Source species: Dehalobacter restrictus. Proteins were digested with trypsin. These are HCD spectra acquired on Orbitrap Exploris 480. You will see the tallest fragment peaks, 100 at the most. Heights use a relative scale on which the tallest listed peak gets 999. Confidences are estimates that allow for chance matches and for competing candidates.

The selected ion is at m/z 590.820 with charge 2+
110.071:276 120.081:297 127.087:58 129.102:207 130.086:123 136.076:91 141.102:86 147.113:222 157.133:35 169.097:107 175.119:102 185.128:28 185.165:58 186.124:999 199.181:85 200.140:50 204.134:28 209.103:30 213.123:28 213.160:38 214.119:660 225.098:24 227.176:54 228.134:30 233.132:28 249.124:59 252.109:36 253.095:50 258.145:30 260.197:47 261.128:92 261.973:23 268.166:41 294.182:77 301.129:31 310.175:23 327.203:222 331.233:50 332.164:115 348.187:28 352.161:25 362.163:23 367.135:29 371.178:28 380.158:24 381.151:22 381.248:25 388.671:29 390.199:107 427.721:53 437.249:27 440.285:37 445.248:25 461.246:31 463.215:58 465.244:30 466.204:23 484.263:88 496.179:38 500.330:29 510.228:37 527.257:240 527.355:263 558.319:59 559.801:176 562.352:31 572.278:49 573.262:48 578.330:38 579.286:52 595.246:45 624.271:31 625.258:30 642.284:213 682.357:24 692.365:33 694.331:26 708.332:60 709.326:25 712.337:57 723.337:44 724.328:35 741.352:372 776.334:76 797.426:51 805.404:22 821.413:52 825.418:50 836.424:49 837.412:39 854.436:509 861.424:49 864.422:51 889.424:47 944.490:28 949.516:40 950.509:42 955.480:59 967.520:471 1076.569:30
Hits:
1) NVILVDHNEK | 0.99
Mods: none | Chemical formula: C51H85N15O17 | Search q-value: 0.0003 | Source protein: inorganic diphosphatase (GQ588_13840, A0A857DK35) | Order not fixed by the main ion series: N1-V2, N8-E9
Identified fragments: a2 at 186.124; b2 at 214.119; y7 at 854.436; y8 at 967.520; y6 at 741.352; H immonium at 110.071; y4 at 527.257; y1 at 147.113; b3 at 327.203; y5 at 642.284; y1-H2O at 129.102; y1-NH3 at 130.086; y3 at 390.199; y8++ at 484.263; int IL-CO at 199.181; int VI-CO at 185.165; int IL at 227.176; y7++ at 427.721; int DH at 253.095; y7-H2O at 836.424; y6-H2O at 723.337; y8-H2O at 949.516; y7-NH3 at 837.412; int VI at 213.160; int DHNE at 496.179; b4 at 440.285; y4-NH3 at 510.228; int HN at 252.109; y6-NH3 at 724.328; y5-H2O at 624.271; y2-H2O at 258.145; y5-NH3 at 625.258; int LVDH at 465.244; int DHN at 367.135; y6++ at 371.178; int VDH at 352.161; int DH-CO at 225.098; int VDHN at 466.204; b3-NH3 at 310.175; int HNE at 381.151